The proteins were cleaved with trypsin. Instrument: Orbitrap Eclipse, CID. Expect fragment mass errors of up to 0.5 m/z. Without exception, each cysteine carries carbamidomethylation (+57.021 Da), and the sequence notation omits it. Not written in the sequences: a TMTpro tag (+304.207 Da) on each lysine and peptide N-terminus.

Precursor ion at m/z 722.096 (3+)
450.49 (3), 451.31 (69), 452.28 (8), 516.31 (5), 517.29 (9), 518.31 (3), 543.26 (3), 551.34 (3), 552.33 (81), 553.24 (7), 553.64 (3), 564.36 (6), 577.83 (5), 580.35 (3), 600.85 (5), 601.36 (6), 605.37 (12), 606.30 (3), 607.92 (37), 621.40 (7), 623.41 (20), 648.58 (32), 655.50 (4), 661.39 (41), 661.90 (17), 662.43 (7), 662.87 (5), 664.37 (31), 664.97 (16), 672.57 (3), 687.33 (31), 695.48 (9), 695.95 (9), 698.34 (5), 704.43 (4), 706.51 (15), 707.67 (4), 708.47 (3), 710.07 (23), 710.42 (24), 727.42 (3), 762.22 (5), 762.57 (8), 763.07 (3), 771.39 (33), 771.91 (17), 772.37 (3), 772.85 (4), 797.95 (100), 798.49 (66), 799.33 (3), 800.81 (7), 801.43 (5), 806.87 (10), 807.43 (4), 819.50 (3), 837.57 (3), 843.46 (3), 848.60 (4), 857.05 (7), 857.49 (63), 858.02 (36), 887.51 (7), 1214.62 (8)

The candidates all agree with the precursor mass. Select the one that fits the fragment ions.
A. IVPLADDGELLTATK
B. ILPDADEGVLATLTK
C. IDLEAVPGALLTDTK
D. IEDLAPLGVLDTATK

A
Ion matches (b and y): 8 for A, 6 for B, 3 for C and 5 for D.

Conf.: secure
Annotated peaks: {"451.31": "y1", "452.28": "y1 iso1", "517.29": "b2", "518.31": "b2 iso1", "543.26": "b8++", "552.33": "y2", "553.24": "y2 iso1", "605.37": "y3-H2O", "606.30": "y3-H2O iso1", "607.92": "b9++", "623.41": "y3", "664.37": "b10++", "706.51": "y4-H2O", "707.67": "y4-H2O iso1", "710.42": "y11-H2O++ or b4-NH3", "727.42": "b4", "762.57": "b12-H2O++", "771.39": "b12++", "797.95": "b13-H2O++", "798.49": "b5", "799.33": "b5 iso1", "806.87": "b13++", "819.50": "y5-H2O", "837.57": "y5", "857.49": "b14++", "1214.62": "b9"}